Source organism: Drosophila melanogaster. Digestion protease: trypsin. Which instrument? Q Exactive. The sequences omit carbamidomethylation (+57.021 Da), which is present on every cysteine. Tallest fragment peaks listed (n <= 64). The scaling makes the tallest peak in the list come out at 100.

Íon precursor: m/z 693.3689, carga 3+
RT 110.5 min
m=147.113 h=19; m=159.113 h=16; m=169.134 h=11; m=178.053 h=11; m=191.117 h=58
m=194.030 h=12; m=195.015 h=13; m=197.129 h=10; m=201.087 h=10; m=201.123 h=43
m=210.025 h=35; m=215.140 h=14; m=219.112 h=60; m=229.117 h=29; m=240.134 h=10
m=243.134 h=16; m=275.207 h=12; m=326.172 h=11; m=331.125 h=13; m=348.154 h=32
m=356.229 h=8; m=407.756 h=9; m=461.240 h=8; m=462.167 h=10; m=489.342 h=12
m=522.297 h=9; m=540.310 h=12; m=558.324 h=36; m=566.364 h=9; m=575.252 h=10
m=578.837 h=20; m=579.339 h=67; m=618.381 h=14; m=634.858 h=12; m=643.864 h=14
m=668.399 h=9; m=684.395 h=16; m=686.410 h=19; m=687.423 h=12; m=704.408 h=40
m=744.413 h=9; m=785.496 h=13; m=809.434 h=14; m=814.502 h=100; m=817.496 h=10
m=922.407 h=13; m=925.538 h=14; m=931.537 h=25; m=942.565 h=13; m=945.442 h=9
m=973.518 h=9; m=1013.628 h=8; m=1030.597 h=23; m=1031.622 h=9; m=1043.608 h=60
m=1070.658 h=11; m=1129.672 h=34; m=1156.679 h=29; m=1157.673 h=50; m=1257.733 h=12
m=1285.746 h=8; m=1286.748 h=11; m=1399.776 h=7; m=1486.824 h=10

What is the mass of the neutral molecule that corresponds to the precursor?
Computed: 2077.085 Da. Method: (m/z − 1.00728) × 3.

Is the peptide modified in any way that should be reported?
The answer is no.

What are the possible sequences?
#1 FAELMSNEITQPVETIKK (99%)

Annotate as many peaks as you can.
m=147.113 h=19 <y1>; m=159.113 h=16 <n/a>; m=169.134 h=11 <n/a>; m=178.053 h=11 <n/a>; m=191.117 h=58 <a2>
m=194.030 h=12 <n/a>; m=195.015 h=13 <n/a>; m=197.129 h=10 <n/a>; m=201.087 h=10 <n/a>; m=201.123 h=43 <n/a>
m=210.025 h=35 <n/a>; m=215.140 h=14 <n/a>; m=219.112 h=60 <b2>; m=229.117 h=29 <n/a>; m=240.134 h=10 <n/a>
m=243.134 h=16 <n/a>; m=275.207 h=12 <y2>; m=326.172 h=11 <internal-PVE>; m=331.125 h=13 <internal-SNE>; m=348.154 h=32 <b3>
m=356.229 h=8 <n/a>; m=407.756 h=9 <y7++>; m=461.240 h=8 <b4>; m=462.167 h=10 <internal-MSNE>; m=489.342 h=12 <y4>
m=522.297 h=9 <n/a>; m=540.310 h=12 <n/a>; m=558.324 h=36 <n/a>; m=566.364 h=9 <n/a>; m=575.252 h=10 <n/a>
m=578.837 h=20 <n/a>; m=579.339 h=67 <n/a>; m=618.381 h=14 <y5>; m=634.858 h=12 <y11-NH3++>; m=643.864 h=14 <n/a>
m=668.399 h=9 <internal-PVETIK>; m=684.395 h=16 <n/a>; m=686.410 h=19 <n/a>; m=687.423 h=12 <n/a>; m=704.408 h=40 <n/a>
m=744.413 h=9 <n/a>; m=785.496 h=13 <n/a>; m=809.434 h=14 <y14++>; m=814.502 h=100 <y7>; m=817.496 h=10 <n/a>
m=922.407 h=13 <b8>; m=925.538 h=14 <y8-NH3>; m=931.537 h=25 <n/a>; m=942.565 h=13 <y8>; m=945.442 h=9 <n/a>
m=973.518 h=9 <n/a>; m=1013.628 h=8 <n/a>; m=1030.597 h=23 <n/a>; m=1031.622 h=9 <n/a>; m=1043.608 h=60 <y9>
m=1070.658 h=11 <n/a>; m=1129.672 h=34 <n/a>; m=1156.679 h=29 <y10>; m=1157.673 h=50 <n/a>; m=1257.733 h=12 <n/a>
m=1285.746 h=8 <y11>; m=1286.748 h=11 <y11 isotope>; m=1399.776 h=7 <y12>; m=1486.824 h=10 <y13>

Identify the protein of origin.
Fatty acid synthase (FASN1, B7Z001), residues 2441 to 2458 (other genes whose proteins hold it: 1).